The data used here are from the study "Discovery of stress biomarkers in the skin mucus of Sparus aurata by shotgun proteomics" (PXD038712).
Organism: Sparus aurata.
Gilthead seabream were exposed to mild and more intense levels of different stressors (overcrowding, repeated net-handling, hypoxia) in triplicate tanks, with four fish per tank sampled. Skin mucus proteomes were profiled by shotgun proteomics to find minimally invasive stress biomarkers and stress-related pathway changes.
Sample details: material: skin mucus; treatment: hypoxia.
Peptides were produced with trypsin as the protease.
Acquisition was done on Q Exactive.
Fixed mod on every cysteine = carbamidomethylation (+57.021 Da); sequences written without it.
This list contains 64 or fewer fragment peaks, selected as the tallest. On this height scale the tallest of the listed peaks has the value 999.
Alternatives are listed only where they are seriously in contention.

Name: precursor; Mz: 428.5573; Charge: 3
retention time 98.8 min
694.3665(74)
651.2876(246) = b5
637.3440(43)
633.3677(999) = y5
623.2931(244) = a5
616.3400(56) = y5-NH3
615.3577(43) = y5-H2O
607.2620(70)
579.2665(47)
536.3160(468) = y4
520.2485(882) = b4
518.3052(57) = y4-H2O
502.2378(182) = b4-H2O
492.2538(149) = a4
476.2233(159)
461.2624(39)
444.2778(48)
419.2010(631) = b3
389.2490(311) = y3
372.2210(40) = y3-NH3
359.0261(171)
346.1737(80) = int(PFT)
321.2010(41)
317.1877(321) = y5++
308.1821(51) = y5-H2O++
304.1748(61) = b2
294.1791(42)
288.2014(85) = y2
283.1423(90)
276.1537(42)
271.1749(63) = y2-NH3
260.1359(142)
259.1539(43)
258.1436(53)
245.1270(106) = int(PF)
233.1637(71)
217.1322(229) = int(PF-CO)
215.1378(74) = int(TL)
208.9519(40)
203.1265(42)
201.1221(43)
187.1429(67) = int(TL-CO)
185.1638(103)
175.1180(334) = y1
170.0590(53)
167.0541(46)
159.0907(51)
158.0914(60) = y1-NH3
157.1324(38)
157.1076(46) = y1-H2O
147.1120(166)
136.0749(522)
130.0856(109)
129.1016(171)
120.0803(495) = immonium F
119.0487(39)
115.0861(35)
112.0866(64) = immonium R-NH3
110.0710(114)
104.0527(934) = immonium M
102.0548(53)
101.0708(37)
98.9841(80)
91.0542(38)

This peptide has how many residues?
10 residues in total.

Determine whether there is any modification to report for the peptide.
Negative.

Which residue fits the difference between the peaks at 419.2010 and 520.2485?
The residue mass of threonine (T) is 101.0477, which matches the gap of 101.0475.

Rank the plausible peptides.
RFDTMPFTLR
Confidence in the match: firm
Next best: nothing close

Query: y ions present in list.
y1, y2, y3, y4 and y5.